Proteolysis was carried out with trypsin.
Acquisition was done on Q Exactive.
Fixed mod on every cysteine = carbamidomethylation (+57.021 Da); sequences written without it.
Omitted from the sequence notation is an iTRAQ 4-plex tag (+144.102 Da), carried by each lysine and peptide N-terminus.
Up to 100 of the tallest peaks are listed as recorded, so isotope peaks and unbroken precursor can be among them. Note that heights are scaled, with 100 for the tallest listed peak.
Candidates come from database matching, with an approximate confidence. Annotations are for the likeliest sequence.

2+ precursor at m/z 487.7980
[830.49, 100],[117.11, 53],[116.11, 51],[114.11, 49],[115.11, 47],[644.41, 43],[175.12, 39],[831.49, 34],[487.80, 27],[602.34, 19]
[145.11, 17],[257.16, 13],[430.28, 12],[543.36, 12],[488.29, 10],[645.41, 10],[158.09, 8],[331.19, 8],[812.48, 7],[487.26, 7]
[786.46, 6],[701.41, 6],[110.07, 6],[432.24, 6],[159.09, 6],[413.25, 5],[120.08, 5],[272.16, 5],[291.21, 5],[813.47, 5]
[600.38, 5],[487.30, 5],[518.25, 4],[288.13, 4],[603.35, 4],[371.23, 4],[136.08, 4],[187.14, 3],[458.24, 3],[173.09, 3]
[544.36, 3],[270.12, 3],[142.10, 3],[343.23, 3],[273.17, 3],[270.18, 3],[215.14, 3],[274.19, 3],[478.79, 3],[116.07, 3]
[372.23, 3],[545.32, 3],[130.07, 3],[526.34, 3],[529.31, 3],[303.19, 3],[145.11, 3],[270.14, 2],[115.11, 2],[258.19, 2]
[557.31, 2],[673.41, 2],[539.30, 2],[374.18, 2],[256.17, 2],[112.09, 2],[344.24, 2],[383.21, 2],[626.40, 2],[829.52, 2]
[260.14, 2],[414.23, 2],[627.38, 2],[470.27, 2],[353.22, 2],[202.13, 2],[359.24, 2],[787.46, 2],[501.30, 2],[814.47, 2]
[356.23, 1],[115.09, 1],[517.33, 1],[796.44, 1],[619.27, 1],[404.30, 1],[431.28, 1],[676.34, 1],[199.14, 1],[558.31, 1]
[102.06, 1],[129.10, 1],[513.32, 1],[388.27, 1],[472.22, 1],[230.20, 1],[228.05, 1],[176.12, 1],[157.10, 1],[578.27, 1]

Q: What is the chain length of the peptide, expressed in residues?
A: The peptide is 7 residues long.

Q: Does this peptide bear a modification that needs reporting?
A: No modifications to list.

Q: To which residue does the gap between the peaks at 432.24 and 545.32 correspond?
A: A difference of 113.08 is observed; it matches leucine or isoleucine (L/I), residue mass 113.08.

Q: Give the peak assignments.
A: 175.12 is y1 | 274.19 is y2 | 430.28 is y4 | 543.36 is y5 | 644.41 is y6 | 331.19 is b1 | 432.24 is b2 | 545.32 is b3 | 602.34 is b4 | 701.41 is b5 | 158.09 is y1-17 | 257.16 is y2-17 | 356.23 is y3-17 | 413.25 is y4-17 | 526.34 is y5-17 | 626.40 is y6-18 | 627.38 is y6-17 | 414.23 is b2-18 | 303.19 is a1 | 517.33 is a3 | 673.41 is a5 | 478.79 is parent-18(2+) | 487.80 is parent(2+) | 129.10 is internal GV-28 | 157.10 is internal GV | 187.14 is internal TI-28 | 199.14 is internal VV | 215.14 is internal TI | 256.17 is internal GVV | 270.18 is internal IGV | 272.16 is internal TIG | 371.23 is internal TIGV | 112.09 is immonium R-17 | 159.09 is immonium W | 145.11 is cleaved tag | 114.11 is reporter ion | 115.11 is reporter ion | 115.11 is reporter ion | 116.11 is reporter ion | 117.11 is reporter ion | 176.12 is y1 13C | 431.28 is y4 13C | 544.36 is y5 13C | 603.35 is b4 13C | 645.41 is y6 13C

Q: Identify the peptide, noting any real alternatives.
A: WTIGVVR - 99%

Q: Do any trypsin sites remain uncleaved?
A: No.